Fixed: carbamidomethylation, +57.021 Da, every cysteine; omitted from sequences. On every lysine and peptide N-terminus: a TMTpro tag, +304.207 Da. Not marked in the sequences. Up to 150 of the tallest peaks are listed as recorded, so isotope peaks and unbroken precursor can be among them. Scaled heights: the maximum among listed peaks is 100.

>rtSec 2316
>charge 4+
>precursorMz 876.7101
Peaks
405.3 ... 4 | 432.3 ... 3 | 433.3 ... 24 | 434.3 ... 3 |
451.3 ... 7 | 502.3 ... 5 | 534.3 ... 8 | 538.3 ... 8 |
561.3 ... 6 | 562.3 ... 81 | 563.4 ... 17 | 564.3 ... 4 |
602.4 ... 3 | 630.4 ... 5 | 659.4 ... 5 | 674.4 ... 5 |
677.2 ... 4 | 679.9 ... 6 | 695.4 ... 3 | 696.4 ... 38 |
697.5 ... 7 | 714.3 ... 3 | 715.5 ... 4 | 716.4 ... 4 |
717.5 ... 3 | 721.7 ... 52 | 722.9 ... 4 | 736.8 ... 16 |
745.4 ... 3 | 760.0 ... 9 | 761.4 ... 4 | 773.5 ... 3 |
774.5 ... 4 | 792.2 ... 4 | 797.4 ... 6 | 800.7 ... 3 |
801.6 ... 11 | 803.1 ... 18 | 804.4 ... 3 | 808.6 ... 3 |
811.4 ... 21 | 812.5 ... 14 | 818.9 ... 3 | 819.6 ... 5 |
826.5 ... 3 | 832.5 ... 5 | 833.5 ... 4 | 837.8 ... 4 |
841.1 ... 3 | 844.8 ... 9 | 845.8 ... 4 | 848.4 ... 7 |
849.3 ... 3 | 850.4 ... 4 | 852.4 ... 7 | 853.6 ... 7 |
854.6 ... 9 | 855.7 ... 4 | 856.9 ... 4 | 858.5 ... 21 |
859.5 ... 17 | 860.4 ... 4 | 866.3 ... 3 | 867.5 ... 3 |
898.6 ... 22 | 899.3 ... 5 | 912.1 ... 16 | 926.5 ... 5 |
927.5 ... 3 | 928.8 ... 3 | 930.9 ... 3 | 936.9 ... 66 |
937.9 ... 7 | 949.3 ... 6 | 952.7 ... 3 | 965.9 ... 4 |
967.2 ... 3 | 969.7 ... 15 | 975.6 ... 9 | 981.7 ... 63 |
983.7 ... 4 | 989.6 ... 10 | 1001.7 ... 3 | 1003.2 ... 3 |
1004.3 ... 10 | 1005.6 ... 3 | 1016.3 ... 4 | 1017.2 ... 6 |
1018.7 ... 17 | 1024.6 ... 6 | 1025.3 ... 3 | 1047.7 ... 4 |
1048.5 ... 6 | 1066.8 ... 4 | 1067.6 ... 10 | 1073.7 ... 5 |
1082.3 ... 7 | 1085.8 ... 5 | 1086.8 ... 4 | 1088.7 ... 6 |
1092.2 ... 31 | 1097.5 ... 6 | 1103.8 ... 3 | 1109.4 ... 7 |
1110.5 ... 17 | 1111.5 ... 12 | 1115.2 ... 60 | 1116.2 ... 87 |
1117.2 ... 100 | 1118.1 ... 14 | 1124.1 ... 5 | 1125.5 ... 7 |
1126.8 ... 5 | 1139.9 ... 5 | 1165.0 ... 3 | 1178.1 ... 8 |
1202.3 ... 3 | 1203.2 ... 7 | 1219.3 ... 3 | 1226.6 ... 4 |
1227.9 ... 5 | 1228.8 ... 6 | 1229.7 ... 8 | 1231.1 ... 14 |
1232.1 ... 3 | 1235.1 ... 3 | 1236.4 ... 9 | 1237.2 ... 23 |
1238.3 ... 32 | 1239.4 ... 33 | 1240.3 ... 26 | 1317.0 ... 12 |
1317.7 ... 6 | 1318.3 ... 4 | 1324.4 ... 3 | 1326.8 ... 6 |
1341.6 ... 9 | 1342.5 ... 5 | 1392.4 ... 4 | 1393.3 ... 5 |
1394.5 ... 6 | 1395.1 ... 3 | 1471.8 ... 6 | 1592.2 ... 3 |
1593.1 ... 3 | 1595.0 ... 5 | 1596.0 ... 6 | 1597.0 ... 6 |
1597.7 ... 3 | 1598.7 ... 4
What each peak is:
451.3 y1 +K
538.3 y2 +S
696.4 y4 +SA
811.4 y5 +D
926.5 y6 +D
801.6 y9(2+) +ENK
721.7 y11(3+) +KE
803.1 y13(3+) +ED
1317.0 y15(2+) +PE
981.7 y18(3+) +PPD
433.3 b1 +Q
562.3 b2 +E
659.4 b3 +P
1097.5 b7
1226.6 b8 +E
1341.6 b9 +D
898.6 b15(3+)
936.9 b16(3+) +D
989.6 b18(3+) +SA
534.3 a2
1018.7 b19(3+) or y19-H2O(3+)
563.4 b2 13C
697.5 y4 13C
812.5 y5 13C
927.5 y6 13C
1342.5 b9 13C
Candidate: QEPPDPEEDKEENKDDSASK
ID confidence: 99%
Molecular formula: C124[13C]28H243N29[15N]8O55
Error: +1.6 ppm
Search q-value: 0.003
Source protein: Methyl-CpG-binding domain protein 1 (MBD1, Q9UIS9)
Protein's organism: Homo sapiens
Order not shown by the fragments: P4-D5, P6-E7, K10-E11, E12-K14, S17-A18

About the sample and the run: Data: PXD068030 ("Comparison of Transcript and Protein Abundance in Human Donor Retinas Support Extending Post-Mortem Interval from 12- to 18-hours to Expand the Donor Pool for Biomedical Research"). Derived from Homo sapiens. Experimental condition: material: retina (macular punch inferior to fovea); mixed in multiplex: post-mortem interval 12 h and 18 h, 7 donors; fraction: high pH fraction 21% acetonitrile. The proteins had been digested by trypsin. Mass spectrometer Orbitrap Eclipse, fragmentation CID. Expect fragment mass errors of up to 0.5 m/z.